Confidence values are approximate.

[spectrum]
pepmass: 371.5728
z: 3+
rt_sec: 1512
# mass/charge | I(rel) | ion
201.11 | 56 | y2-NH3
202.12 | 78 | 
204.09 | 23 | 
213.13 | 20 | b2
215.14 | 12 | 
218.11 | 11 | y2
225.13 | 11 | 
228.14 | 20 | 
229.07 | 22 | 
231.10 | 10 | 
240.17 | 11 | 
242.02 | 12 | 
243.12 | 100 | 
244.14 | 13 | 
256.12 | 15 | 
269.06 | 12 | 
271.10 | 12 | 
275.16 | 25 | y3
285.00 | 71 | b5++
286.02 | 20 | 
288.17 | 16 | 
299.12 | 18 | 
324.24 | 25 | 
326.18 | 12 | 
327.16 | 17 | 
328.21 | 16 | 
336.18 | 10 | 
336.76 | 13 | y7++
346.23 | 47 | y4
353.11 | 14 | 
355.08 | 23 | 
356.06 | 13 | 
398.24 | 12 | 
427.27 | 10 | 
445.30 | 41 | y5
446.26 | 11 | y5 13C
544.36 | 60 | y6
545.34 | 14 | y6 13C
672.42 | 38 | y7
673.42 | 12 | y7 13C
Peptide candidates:
- VIDIKVVAGAK (confidence 0.99)
Chemical formula: C51H93N13O14
Source protein: Pyruvate carboxylase, mitochondrial (PC, P11498)
Location: 1120-1130
Protein's organism: Homo sapiens
Measured neutral mass: 1111.697 Da

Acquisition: Sample: Homo sapiens. The digesting enzyme was trypsin. Fragment spectra were generated by HCD and measured on LTQ Orbitrap. Fragment masses are of low resolution, good to about 0.5 m/z.